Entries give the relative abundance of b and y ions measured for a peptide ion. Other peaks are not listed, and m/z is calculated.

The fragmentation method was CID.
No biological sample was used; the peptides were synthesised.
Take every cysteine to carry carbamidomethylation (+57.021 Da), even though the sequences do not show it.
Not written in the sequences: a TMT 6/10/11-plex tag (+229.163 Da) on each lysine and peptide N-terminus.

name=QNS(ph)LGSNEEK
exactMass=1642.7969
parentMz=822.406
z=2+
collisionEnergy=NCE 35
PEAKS
1) 1005.541 / 1000 y7
2) 892.457 / 850 y6
3) 634.361 / 630 y3
4) 376.276 / 470 y1
5) 505.318 / 410 y2
6) 748.404 / 320 y4
7) 472.272 / 250 b2
8) 835.436 / 240 y5
9) 358.229 / 230 b1
10) 1139.493 / 210 b8
11) 1268.536 / 180 b9
12) 809.376 / 150 b5
13) 1172.540 / 110 y8
14) 1286.583 / 110 y9
15) 752.354 / 90 b4
16) 1010.451 / 70 b7
17) 896.408 / 60 b6
18) 639.270 / 50 b3
19) 586.773 / 40 y8²⁺
20) 643.795 / 30 y9²⁺
END

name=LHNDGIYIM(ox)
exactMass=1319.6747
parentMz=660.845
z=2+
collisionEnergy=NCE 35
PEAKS
1) 521.780 / 1000 b7²⁺
2) 578.322 / 420 b8²⁺
3) 879.489 / 420 b6
4) 1042.552 / 300 b7
5) 440.248 / 250 b6²⁺
6) 442.201 / 150 y3
7) 1155.636 / 140 b8
8) 279.137 / 110 y2
9) 709.383 / 60 b4
10) 383.706 / 30 b5²⁺
11) 480.313 / 30 b2
12) 594.356 / 30 b3
13) 555.285 / 20 y4
14) 612.306 / 20 y5
15) 766.405 / 20 b5
16) 841.376 / 20 y7
END

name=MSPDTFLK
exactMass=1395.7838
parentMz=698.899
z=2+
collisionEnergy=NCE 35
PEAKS
1) 737.476 / 1000 y4
2) 660.322 / 990 b4
3) 949.556 / 680 y6
4) 1036.588 / 430 y7
5) 448.243 / 400 b2
6) 361.211 / 340 b1
7) 376.276 / 330 y1
8) 489.360 / 210 y2
9) 1021.523 / 180 b7
10) 908.439 / 140 b6
11) 636.428 / 130 y3
12) 761.370 / 80 b5
13) 852.503 / 70 y5
14) 518.797 / 10 y7²⁺
END

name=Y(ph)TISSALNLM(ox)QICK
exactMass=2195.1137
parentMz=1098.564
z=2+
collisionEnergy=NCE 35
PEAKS
1) 1045.517 / 1000 b7
2) 1037.568 / 520 y6
3) 1272.644 / 510 b9
4) 1151.611 / 480 y7
5) 924.484 / 400 y5
6) 536.306 / 390 y2
7) 473.200 / 370 b1
8) 861.396 / 370 b5
9) 777.449 / 330 y4
10) 1159.560 / 320 b8
11) 376.276 / 310 y1
12) 1660.822 / 290 b12
13) 687.332 / 270 b3
14) 932.433 / 220 b6
15) 1509.797 / 210 y11
16) 1335.733 / 200 y9
17) 1422.765 / 180 y10
18) 649.390 / 160 y3
19) 1264.695 / 150 y8
20) 1419.679 / 140 b10
21) 1723.928 / 120 y13
22) 862.468 / 110 y13²⁺
23) 574.248 / 100 b2
24) 755.402 / 100 y11²⁺
25) 774.364 / 90 b4
26) 1820.853 / 90 b13
27) 711.886 / 60 y10²⁺
28) 811.944 / 60 y12²⁺
29) 1547.738 / 60 b11
30) 632.851 / 50 y8²⁺
31) 668.370 / 50 y9²⁺
32) 1622.881 / 50 y12
33) 576.309 / 40 y7²⁺
END

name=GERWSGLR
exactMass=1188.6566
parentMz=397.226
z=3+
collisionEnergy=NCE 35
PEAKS
1) 508.280 / 1000 b7²⁺
2) 287.192 / 640 b1
3) 452.243 / 580 y7²⁺
4) 432.257 / 560 y4
5) 618.336 / 360 y5
6) 416.234 / 350 b2
7) 345.224 / 340 y3
8) 175.119 / 290 y1
9) 387.722 / 270 y6²⁺
10) 379.711 / 140 b4²⁺
11) 288.203 / 60 y2
12) 423.227 / 60 b5²⁺
13) 451.738 / 30 b6²⁺
14) 572.335 / 30 b3
15) 902.468 / 30 b6
16) 216.632 / 20 y4²⁺
17) 286.671 / 20 b3²⁺
18) 309.672 / 10 y5²⁺
19) 903.480 / 10 y7
END

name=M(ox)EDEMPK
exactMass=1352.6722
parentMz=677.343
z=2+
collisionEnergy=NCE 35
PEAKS
1) 733.412 / 1000 y4
2) 473.328 / 740 y2
3) 621.275 / 720 b3
4) 604.369 / 310 y3
5) 881.358 / 300 b5
6) 750.318 / 190 b4
7) 376.276 / 180 y1
8) 848.439 / 180 y5
9) 977.481 / 140 y6
10) 377.206 / 110 b1
11) 506.248 / 100 b2
12) 978.411 / 80 b6
13) 489.244 / 40 y6²⁺
END

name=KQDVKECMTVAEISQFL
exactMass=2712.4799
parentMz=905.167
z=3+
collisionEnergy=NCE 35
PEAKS
1) 1054.078 / 1000 b12²⁺
2) 1110.620 / 750 b13²⁺
3) 1218.166 / 458 b15²⁺
4) 989.557 / 361 b11²⁺
5) 954.039 / 333 b10²⁺
6) 1154.136 / 319 b14²⁺
7) 853.980 / 139 b8²⁺
8) 415.760 / 125 b3²⁺
9) 830.514 / 83 b3
10) 708.445 / 69 b6²⁺
11) 279.170 / 42 y2
12) 587.428 / 42 b1
13) 643.924 / 42 b5²⁺
14) 788.460 / 42 b7²⁺
15) 494.261 / 14 y4
16) 715.487 / 14 b2
17) 1291.700 / 14 b16²⁺
END

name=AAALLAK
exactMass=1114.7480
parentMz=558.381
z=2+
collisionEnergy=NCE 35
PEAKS
1) 443.282 / 1000 b3
2) 447.313 / 630 y2
3) 376.276 / 480 y1
4) 669.450 / 480 b5
5) 673.481 / 440 y4
6) 372.244 / 400 b2
7) 815.555 / 380 y6
8) 744.518 / 370 y5
9) 301.207 / 310 b1
10) 740.487 / 260 b6
11) 372.763 / 50 y5²⁺
END